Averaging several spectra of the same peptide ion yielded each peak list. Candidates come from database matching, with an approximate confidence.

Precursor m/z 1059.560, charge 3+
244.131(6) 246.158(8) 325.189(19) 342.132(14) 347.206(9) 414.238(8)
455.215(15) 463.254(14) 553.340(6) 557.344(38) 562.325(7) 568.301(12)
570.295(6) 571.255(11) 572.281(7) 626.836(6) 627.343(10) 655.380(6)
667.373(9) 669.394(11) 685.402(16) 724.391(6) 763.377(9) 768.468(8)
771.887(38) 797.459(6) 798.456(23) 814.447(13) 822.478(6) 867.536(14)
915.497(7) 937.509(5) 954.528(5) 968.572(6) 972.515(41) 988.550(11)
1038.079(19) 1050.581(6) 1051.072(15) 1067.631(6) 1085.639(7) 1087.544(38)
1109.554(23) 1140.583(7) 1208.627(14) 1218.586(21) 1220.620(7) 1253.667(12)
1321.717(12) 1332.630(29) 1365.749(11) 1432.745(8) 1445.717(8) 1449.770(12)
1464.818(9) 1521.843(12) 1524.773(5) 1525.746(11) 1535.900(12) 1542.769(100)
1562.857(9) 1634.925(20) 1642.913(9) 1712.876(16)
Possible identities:
1. LLKEWQPDEIIVGLPLNMDGTEQPLTAR (99%)
PTMs: none | Molecular formula: C142H230N36O44S | Share of listed intensity explained: 65% | Backbone bonds with an ion: 18 of 27 | From protein: Putative pre-16S rRNA nuclease (yqgF, P0A8I1) | Residues: 48-75
Explained peaks: y2+ at 246.16, int. PLN at 325.19, int. PDE at 342.13, y3+ at 347.21, int. PDEI at 455.22, y5+ at 557.34, int. PDEII at 568.30, b9++ at 570.30, int. PLNMD at 571.26, int. KEWQ at 572.28, b10++ at 626.84, int. PDEIIV at 667.37, y6+ at 685.40, y14-NH3++ at 763.38, y14++ at 771.89, b6+ at 798.46, y7+ at 814.45, y8+ at 915.50, y9+ at 972.52, y10+ at 1087.54, y11+ at 1218.59, y12+ at 1332.63, b11+ at 1365.75, y13+ at 1445.72, b12+ at 1464.82, b13+ at 1521.84, y14-NH3+ at 1525.75, y14+ at 1542.77, b14+ at 1634.93, y16+ at 1712.88

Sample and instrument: Species sampled: Escherichia coli. The fragmentation method was HCD.